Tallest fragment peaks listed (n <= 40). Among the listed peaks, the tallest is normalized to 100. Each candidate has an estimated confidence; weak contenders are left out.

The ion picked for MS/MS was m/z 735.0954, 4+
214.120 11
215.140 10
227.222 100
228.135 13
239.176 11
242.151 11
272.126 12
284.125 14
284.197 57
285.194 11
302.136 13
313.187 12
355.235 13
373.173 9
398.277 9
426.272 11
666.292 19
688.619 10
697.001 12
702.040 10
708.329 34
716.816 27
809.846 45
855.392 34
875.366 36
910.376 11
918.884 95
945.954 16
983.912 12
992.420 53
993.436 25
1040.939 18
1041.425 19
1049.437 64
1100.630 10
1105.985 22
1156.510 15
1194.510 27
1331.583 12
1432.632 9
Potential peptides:
#1 GLLAAAETLNFSMGETHSDHFGSSSQSR (prob. 0.99)
Elemental formula: C123H189N37O45S | Precursor error: +5.6 ppm | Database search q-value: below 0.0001 | Species: Danio rerio | Measured neutral mass: 2936.352 Da
Ions assigned: 708.329 [y7] | 855.392 [y8] | 1194.510 [y11] | 1331.583 [y12] | 666.292 [y12^2+] | 1432.632 [y13] | 716.816 [y13^2+] | 809.846 [y15^2+] | 875.366 [y16^2+] | 918.884 [y17^2+] | 992.420 [y18^2+] | 1049.437 [y19^2+] | 1105.985 [y20^2+] | 1156.510 [y21^2+] | 284.197 [b3] | 355.235 [b4] | 426.272 [b5] | 910.376 [y17-NH3^2+] | 983.912 [y18-NH3^2+] | 1040.939 [y19-NH3^2+] | 398.277 [a5] | 214.120 [internal AAA] | 215.140 [internal TL] | 228.135 [internal LN] | 272.126 [internal AAE] | 284.125 [internal AET-H2O] | 302.136 [internal AET] | 373.173 [internal AAET]

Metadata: organism=Danio rerio. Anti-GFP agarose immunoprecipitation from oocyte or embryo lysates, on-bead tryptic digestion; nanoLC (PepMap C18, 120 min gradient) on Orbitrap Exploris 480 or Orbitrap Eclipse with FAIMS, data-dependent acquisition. The peptides result from digestion with trypsin. Fragmentation was done with HCD.